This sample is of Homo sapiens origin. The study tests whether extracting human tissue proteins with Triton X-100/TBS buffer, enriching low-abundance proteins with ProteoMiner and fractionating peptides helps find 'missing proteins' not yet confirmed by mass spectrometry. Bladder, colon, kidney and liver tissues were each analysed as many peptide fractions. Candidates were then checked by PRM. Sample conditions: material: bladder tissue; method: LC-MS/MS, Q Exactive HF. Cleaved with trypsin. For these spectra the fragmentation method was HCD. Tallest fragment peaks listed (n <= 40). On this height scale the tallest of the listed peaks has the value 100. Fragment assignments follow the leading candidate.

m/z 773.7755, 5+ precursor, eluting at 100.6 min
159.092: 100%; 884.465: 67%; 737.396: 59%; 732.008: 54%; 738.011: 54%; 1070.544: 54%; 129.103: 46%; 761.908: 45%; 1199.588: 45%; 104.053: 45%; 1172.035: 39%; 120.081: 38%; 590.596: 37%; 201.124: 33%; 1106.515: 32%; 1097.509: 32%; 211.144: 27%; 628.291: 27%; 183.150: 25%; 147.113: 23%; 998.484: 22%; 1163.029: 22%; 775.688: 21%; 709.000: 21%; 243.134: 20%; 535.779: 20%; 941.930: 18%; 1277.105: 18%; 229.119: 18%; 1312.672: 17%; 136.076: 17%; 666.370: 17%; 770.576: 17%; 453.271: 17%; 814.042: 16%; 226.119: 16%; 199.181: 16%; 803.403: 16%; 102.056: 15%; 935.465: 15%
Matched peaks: 147.113 y1 +K, 737.396 y6, 884.465 y7 +F, 1070.544 y8 +W, 535.779 y8²⁺, 1199.588 y9 +E, 1312.672 y10 +L, 761.908 y12²⁺ +PL, 935.465 y15²⁺ +ESM, 590.596 b15³⁺, 941.930 b16²⁺ +L, 628.291 b16³⁺, 998.484 b17²⁺ +I, 709.000 b18³⁺ +E, 1106.515 b19²⁺ +S, 738.011 b19³⁺, 1172.035 b20²⁺ +M, 814.042 b21³⁺ +P, 1277.105 b22²⁺ +L, 129.103 y1-H2O, 226.119 b2-H2O, 1097.509 b19-H2O²⁺, 1163.029 b20-H2O²⁺, 183.150 internal PL-CO, 211.144 internal PL, 243.134 internal EL, 453.271 internal PLLE, 102.056 E immonium, 104.053 M immonium, 120.081 F immonium, 136.076 Y immonium, 159.092 W immonium
Candidate: DKSHFTDKETGQEHELIESMPLLEWFANNYKK - 0.90
Theoretical neutral mass: 3863.8465 Da | Cleavages seen: 13 of 31 | Protein: Eukaryotic peptide chain release factor subunit 1 (ETF1, P62495) | Residues: 353-384 | Protein's organism: Homo sapiens